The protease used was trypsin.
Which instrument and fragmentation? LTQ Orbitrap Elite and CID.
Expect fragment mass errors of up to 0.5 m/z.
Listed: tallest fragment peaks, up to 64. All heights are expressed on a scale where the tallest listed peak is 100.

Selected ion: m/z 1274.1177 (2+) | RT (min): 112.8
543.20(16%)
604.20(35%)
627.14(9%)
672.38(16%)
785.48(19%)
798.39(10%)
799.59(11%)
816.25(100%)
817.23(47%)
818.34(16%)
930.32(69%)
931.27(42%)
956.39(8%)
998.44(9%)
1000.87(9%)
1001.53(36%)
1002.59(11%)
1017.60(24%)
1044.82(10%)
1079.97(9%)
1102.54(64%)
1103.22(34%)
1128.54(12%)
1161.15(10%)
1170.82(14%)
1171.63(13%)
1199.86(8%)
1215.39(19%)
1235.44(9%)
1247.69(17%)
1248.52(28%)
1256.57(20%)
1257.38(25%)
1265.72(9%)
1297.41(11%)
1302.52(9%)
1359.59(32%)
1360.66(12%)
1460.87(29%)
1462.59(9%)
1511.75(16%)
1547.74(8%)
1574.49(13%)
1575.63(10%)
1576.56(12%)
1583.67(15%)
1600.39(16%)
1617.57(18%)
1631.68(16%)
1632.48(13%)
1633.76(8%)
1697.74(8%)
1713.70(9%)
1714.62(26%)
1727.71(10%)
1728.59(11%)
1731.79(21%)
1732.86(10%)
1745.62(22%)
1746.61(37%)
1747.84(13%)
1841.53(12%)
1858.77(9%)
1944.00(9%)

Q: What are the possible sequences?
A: QVQGFEINGNTGSLTANPDCVINR (confident)

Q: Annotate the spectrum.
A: 816.25 is y7 | 930.32 is y8 | 1102.54 is y10 | 817.23 is y7 13C | 931.27 is y8 13C | 1001.53 is y9 | 604.20 is y5 | 1359.59 is y13 | 1714.62 is b17-NH3 | 1745.62 is y17 | 1731.79 is b17 | 1215.39 is y11 | 1617.57 is b16 | 672.38 is b6-NH3 | 543.20 is b5-NH3 | 1631.68 is y16 | 1632.48 is y16 13C | 1574.49 is y15 | 1360.66 is y13 13C | 1002.59 is y9 13C | 1728.59 is y17-H2O 13C | 1575.63 is y15 13C | 1727.71 is y17-H2O | 1732.86 is b17 13C | 1302.52 is y12 | 1713.70 is b17-H2O | 1858.77 is y18 | 956.39 is b9-NH3

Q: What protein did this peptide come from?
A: Penicillin-binding protein activator LpoA (lpoA, P45464), residues 639 to 662.

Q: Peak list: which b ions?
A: b16 and b17.